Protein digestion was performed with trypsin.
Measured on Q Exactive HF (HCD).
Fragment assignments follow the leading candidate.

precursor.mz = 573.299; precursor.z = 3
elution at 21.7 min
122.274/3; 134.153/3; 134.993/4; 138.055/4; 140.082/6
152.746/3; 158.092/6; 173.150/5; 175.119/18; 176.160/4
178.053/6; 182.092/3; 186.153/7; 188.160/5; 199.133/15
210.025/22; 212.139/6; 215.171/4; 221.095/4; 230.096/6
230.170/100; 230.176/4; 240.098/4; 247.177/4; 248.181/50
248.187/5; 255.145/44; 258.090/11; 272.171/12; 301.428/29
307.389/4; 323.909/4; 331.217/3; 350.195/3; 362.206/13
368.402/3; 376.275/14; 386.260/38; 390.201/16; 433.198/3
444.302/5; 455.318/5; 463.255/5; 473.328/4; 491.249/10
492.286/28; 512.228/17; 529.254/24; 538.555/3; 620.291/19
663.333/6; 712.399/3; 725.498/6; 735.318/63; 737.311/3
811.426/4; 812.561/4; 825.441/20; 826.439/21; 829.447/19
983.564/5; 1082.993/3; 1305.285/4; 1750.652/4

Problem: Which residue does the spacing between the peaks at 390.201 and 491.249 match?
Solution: Measured gap 101.048 versus residue mass 101.048: a match to threonine (T).

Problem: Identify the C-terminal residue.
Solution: R, arginine.

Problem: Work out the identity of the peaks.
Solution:
158.092,y1-NH3
175.119,y1
230.170,whole tag
255.145,y2-NH3
272.171,y2
362.206,a1
390.201,b1
463.255,a2
491.249,b2
492.286,y6^2+
512.228,y4-NH3
529.254,y4
620.291,b3
712.399,internal PK[TMT6plex]PC[Carbamidomethyl]
735.318,b4
983.564,y6

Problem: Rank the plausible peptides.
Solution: [TMT6plex]-C[Carbamidomethyl]TEDPK[TMT6plex]PC[Carbamidomethyl]PR
Match probability: 0.99